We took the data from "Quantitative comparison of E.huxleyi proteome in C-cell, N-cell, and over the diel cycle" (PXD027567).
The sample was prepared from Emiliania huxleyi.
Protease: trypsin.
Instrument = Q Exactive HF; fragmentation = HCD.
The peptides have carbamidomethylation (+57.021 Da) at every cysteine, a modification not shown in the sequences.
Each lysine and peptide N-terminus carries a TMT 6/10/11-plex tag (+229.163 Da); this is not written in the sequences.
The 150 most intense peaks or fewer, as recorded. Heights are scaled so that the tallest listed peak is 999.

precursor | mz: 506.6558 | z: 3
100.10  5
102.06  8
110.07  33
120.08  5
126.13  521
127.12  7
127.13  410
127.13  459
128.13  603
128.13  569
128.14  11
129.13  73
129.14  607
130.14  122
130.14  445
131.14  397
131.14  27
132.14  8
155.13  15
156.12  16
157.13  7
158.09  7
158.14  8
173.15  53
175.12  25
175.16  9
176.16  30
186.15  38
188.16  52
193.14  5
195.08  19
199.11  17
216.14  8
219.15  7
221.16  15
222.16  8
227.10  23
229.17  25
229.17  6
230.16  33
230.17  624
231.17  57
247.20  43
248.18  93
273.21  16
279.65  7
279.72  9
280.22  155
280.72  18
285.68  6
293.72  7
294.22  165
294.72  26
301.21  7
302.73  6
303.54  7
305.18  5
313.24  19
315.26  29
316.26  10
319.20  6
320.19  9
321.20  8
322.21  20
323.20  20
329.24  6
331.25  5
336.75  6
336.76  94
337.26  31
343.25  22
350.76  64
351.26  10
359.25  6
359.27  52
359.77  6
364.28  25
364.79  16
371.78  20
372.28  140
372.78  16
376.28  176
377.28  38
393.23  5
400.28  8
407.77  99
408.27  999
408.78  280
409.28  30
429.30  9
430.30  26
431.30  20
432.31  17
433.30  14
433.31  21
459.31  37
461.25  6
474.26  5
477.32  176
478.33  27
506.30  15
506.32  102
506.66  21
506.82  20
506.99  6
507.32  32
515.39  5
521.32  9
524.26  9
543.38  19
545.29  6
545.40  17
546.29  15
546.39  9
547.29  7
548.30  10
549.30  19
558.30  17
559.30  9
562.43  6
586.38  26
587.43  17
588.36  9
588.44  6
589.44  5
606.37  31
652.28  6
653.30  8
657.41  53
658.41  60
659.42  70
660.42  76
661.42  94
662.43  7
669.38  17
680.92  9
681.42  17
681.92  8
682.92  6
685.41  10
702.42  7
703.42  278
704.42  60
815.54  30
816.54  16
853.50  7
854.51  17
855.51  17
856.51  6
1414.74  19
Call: KLDPETK
Conf.: 99%
Elemental formula: C60[13C]12H123N12[15N]3O19
Cleavages seen: 6 of 6
Neutral mass: 1516.946 Da
Matched peaks: 102.06 E immonium, 126.13 reporter ion, 127.12 reporter ion, 127.13 reporter ion, 127.13 reporter ion, 128.13 reporter ion, 128.13 reporter ion, 128.14 reporter ion, 129.13 reporter ion, 129.14 reporter ion, 130.14 reporter ion, 130.14 reporter ion, 131.14 reporter ion, 131.14 reporter ion, 132.14 reporter ion M+1, 199.11 internal-PE-CO, 227.10 internal-PE, 230.16 y2-H2O²⁺, 230.17 tag ion, 231.17 tag ion M+1, 294.22 b1²⁺, 294.72 b1²⁺ M+1, 350.76 b2²⁺, 351.26 b2²⁺ M+1, 359.25 y1-NH3, 376.28 y1, 377.28 y1 M+1, 408.27 b3²⁺, 408.78 b3²⁺ M+1, 409.28 b3²⁺ M+2, 459.31 y2-H2O, 477.32 y2, 478.33 y2 M+1, 506.66 prec³⁺, 506.99 prec³⁺ M+1, 521.32 b5²⁺, 587.43 b1, 588.36 y3-H2O, 588.44 b1 M+1, 606.37 y3, 685.41 y4-H2O, 703.42 y4, 704.42 y4 M+1, 815.54 b3, 816.54 b3 M+1